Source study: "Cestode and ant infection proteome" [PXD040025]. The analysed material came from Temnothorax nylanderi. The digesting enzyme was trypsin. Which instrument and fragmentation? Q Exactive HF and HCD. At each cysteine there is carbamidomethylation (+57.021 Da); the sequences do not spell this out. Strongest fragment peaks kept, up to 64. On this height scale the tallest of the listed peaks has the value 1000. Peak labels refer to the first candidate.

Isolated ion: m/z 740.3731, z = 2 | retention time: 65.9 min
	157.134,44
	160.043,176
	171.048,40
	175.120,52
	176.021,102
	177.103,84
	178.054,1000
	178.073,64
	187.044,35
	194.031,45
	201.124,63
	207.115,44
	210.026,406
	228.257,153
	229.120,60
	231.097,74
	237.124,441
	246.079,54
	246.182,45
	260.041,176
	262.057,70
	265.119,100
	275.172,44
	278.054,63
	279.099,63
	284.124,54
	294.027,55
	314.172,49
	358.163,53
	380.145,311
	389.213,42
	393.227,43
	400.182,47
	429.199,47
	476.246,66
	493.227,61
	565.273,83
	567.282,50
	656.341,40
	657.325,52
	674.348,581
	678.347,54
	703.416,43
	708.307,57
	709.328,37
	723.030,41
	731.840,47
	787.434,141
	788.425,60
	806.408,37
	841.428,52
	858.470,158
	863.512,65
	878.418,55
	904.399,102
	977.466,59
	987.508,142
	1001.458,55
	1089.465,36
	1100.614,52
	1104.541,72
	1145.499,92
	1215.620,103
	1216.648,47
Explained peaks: y2 at 275.172, y3 at 389.213, y4 at 476.246, y6 at 674.348, y7 at 787.434, y8 at 858.470, y9 at 987.508, y11 at 1215.620, b2 at 265.119, b3 at 380.145, b4 at 493.227, y6-H2O at 656.341, y6-NH3 at 657.325, a2 at 237.124, int(LEA) at 314.172, int(DLE) at 358.163, int(PTSN) at 400.182, int(DLEA) at 429.199
Candidate sequences:
1) TYDLEALPTSNQK (prob. 0.99)
Cleavages seen: 9 of 12
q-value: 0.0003
Order not shown by the fragments: T1-Y2, P8-T9, Q12-K13